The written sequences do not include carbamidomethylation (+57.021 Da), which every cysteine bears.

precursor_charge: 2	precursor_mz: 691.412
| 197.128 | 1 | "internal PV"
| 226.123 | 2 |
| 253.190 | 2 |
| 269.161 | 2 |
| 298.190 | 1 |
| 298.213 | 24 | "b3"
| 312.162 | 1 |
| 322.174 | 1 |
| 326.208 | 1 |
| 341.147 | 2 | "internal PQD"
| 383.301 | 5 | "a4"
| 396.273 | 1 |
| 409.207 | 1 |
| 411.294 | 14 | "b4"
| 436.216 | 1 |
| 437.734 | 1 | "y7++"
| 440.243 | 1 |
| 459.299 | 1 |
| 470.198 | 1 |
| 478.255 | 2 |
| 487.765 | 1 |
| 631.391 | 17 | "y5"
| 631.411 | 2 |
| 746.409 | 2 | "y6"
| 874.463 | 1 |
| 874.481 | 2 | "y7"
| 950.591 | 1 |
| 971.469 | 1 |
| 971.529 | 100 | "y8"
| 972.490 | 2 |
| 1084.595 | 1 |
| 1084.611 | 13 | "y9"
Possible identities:
1. LAIIPQDPVLFR: 0.90
Mods: none; Molecular formula: C66H108N16O16; Calculated monoisotopic mass: 1380.8129 Da; Backbone bonds with an ion: 5 of 11; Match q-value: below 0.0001; From protein: Oligomycin resistance ATP-dependent permease YOR1 (YOR1, P53049); Location: 1290-1301; Protein's organism: Saccharomyces cerevisiae; Residues the ladder does not order: L1-I3, P8-R12

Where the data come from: Sample: Saccharomyces cerevisiae. Experimental condition: strain: BY4741; material: isolated vacuoles; genotype: vps35 deletion; time: stationary phase. The digest was prepared with trypsin. The measurements were made on timsTOF Pro.